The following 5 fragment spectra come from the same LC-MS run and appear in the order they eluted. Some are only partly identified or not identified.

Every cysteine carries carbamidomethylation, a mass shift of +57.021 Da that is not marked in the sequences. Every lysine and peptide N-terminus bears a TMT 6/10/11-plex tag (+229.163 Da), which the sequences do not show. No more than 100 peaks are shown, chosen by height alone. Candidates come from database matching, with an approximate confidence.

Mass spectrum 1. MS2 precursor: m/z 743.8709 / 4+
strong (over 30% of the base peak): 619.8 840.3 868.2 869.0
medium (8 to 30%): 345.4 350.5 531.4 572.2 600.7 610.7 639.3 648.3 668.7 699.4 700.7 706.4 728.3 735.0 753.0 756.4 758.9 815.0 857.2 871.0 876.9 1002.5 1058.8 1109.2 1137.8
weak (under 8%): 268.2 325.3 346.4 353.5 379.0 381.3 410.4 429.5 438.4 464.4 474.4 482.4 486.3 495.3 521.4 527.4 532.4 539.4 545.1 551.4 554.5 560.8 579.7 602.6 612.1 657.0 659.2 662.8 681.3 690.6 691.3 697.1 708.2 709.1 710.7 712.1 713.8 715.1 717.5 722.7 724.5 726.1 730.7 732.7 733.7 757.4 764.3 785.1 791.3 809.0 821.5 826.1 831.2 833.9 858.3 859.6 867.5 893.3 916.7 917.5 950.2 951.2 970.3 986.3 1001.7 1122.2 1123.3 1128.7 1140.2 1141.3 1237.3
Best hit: QGAP[+15.9949]GASGDRGP[+15.9949]P[+15.9949]GPVGPP[+15.9949]GLTGPAGEP[+15.9949]GR [0.40] or QGAP[+15.9949]GASGDRGPP[+15.9949]GP[+15.9949]VGPP[+15.9949]GLTGPAGEP[+15.9949]GR [0.25] or QGAP[+15.9949]GASGDRGP[+15.9949]PGP[+15.9949]VGPP[+15.9949]GLTGPAGEP[+15.9949]GR [0.05]
Observed mass: 2971.454 Da
Annotated peaks, assuming the first: y3 = 345.4 | y7^2+ = 350.5 | y9^2+ = 429.5 | y4 = 474.4 | b3 = 486.3 | y5 = 531.4 | y5 isotope = 532.4 | b10^2+ = 572.2 | b11^2+ = 600.7 | y13^2+ = 619.8 | b5-17 = 639.3 | y7 = 699.4 | y8 = 756.4 | y8 isotope = 757.4 | b16^2+ = 840.3 | y9 = 857.2 | y9 isotope = 858.3 | b17^2+ = 868.2 | b21^2+ = 1058.8 | b22^2+ = 1109.2 | b23^2+ = 1137.8

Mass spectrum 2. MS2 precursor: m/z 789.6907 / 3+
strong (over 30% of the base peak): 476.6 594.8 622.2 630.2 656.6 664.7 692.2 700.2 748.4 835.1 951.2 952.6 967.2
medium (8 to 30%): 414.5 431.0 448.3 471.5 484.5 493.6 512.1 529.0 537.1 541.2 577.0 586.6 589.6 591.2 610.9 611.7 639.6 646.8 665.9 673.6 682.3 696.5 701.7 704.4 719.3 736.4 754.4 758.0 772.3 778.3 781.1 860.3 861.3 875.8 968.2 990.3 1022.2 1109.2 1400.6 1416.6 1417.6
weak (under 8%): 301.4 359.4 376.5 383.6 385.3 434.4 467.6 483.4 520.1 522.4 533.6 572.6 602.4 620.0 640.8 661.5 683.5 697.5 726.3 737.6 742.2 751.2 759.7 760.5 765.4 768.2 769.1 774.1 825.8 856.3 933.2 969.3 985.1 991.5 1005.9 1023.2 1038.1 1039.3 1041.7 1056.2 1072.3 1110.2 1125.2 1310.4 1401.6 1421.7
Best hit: not identified
Observed mass: 2366.050 Da

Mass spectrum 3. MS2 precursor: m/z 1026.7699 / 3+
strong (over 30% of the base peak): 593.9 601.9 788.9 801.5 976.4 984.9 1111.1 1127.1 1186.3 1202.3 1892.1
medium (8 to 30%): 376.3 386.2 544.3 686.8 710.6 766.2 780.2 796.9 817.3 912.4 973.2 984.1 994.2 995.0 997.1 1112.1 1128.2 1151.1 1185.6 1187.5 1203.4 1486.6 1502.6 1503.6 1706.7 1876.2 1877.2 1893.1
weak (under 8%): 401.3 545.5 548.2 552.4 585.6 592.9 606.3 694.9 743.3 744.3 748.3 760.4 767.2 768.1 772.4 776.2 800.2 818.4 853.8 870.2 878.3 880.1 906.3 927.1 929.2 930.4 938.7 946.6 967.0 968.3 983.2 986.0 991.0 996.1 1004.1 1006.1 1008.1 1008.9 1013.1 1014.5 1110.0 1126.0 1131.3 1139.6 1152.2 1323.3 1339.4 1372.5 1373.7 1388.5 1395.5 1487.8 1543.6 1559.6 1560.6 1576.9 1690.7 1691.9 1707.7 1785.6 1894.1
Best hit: no peptide assigned
Observed mass: 3077.288 Da

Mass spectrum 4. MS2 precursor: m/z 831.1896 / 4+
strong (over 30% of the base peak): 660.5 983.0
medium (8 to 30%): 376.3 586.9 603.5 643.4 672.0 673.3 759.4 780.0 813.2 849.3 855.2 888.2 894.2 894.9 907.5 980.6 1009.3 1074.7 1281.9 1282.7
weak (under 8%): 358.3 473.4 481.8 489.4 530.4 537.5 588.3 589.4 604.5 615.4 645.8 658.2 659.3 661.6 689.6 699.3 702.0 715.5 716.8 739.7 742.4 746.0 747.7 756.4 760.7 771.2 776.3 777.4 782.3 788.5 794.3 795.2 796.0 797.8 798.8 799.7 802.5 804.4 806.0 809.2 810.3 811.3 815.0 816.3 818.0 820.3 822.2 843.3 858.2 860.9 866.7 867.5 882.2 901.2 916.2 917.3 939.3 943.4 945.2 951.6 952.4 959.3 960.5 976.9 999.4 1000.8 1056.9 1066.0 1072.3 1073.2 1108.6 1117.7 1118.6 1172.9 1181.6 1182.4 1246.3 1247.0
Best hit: QKPM[+15.9949]NVGLSETQN[+0.9840]GGMSQEAVGNIK [0.80] or QKPM[+15.9949]NVGLSETQ[+0.9840]NGGMSQEAVGNIK [0.10]
Observed mass: 3320.729 Da
Annotated peaks, assuming the first: y1 = 376.3 | y2 = 489.4 | b6^2+ = 586.9 | y3 = 603.5 | y3 isotope = 604.5 | y4-17 = 643.4 | y4 = 660.5 | y4 isotope = 661.6 | b8^2+ = 672.0 | y5 = 759.4 | b10^2+ = 780.0 | b12^2+ = 894.9 | b14^2+ = 980.6 | y24-18^3+ or b24^3+ = 983.0 | b15^2+ = 1009.3 | b16^2+ = 1074.7

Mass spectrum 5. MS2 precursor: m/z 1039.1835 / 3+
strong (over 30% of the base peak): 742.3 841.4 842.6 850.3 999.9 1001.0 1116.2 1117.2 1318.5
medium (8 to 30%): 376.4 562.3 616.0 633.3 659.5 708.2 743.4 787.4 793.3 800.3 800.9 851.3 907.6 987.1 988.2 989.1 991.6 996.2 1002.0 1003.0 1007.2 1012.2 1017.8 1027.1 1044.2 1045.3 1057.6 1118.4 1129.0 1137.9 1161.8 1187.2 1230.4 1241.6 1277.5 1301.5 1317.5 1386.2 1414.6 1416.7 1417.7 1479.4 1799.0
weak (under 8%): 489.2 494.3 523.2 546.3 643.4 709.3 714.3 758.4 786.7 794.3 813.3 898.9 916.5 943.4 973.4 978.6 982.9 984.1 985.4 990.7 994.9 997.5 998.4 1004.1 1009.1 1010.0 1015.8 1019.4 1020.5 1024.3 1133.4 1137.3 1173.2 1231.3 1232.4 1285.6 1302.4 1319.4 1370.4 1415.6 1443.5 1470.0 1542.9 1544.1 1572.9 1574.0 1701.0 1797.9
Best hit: DSGGPVVCN[+0.9840]GQLQGVVSWGHGCAWK as its M+1 isotope [0.90]
Share of listed intensity explained: 56% | Observed mass: 3114.529 Da (M+1 peak) | Residues the ladder does not order: D1-G3, P5-V6, G10-Q11, Q13-G14
Annotated peaks: y1 = 376.4 | b3 = 489.2 | y6^2+ = 494.3 | b4 = 546.3 | y2 = 562.3 | y3 = 633.3 | y9^2+ = 659.5 | b12^2+ = 708.2 | b6 = 742.3 | b6 isotope = 743.4 | y11^2+ = 758.4 | y4 = 793.3 | y4 isotope = 794.3 | b14^2+ = 800.3 | b7 = 841.4 | y5 = 850.3 | y5 isotope = 851.3 | y14^2+ = 907.6 | a8 = 973.4 | y6 = 987.1 | y6 isotope = 988.2 | y16^2+ = 999.9 | b18-18^2+ = 1027.1 | y7 = 1044.2 | y17^2+ = 1057.6 | b9 = 1116.2 | b9 isotope = 1117.2 | y18^2+ = 1137.9 | b21^2+ = 1161.8 | y19^2+ = 1187.2 | y8 = 1230.4 | y8 isotope = 1231.3 | b22^2+ = 1241.6 | b23^2+ = 1277.5 | b11 = 1301.5 | b11 isotope = 1302.4 | y9 = 1317.5 | b12 = 1414.6 | b12 isotope = 1415.6 | y10 = 1416.7 | y10 isotope = 1417.7 | b16 = 1797.9 | b16 isotope = 1799.0

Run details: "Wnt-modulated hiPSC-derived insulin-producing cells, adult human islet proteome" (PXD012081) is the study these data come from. The sample analysed here came from Homo sapiens. Sample conditions: run type: fraction series; material: hiPSC-derived pancreatic endocrine cells and adult pancreatic islets (mixed in TMT pool); extract: basic pH reversed-phase peptide fraction. Enzyme: trypsin. Peptides were fragmented with CID and the spectra were recorded on Orbitrap Fusion. The fragment scans are low resolution (about ±0.5 m/z).